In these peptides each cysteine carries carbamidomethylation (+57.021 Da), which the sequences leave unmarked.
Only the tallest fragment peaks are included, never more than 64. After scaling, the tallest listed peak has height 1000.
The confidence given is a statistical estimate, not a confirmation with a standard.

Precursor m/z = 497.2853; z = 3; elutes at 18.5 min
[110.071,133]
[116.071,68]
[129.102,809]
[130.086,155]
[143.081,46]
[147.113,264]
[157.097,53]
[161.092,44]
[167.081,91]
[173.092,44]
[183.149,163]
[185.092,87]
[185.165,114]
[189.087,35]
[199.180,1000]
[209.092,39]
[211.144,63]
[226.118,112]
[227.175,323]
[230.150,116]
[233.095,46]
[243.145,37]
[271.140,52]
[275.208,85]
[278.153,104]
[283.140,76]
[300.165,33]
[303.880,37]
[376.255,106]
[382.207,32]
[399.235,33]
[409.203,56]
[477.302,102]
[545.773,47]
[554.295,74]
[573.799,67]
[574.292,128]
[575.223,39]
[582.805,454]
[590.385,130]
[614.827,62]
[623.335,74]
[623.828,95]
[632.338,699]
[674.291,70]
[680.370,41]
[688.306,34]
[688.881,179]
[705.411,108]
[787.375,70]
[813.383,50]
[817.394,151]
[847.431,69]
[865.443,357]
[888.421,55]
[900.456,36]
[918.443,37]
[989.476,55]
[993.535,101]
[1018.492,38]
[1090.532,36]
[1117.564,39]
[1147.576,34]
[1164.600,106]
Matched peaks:
147.113 → y1
275.208 → y2
376.255 → y3
477.302 → y4
590.385 → y5
705.411 → y6
865.443 → y7
993.535 → y8
554.295 → y9++
1164.600 → y10
582.805 → y10++
632.338 → y11++
688.881 → y12++
227.175 → b2
900.456 → b8
129.102 → y1-H2O
130.086 → y1-NH3
230.150 → y4-H2O++
847.431 → y7-H2O
1147.576 → y10-NH3
573.799 → y10-H2O++
574.292 → y10-NH3++
623.335 → y11-H2O++
623.828 → y11-NH3++
680.370 → y12-NH3++
199.180 → a2
157.097 → int(VG)
243.145 → int(NK)
271.140 → int(VGN)
300.165 → int(GNK)
399.235 → int(VGNK)
Putative peptide: LLVGNKCDLTTKK, secure
Modified residues: only the fixed ones; Theoretical neutral mass: 1488.8334 Da; Precursor mass error: +0.4 ppm; Intensity explained: 73%; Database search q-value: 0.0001; Taxon: Homo sapiens

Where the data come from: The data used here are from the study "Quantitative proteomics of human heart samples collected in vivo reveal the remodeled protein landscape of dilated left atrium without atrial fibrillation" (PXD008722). Sample organism: Homo sapiens. The sample: material: right atrium biopsy; clinical group: mitral valve regurgitation; fraction: 4. The protease used was trypsin. Precursors were fragmented using HCD; instrument: Q Exactive.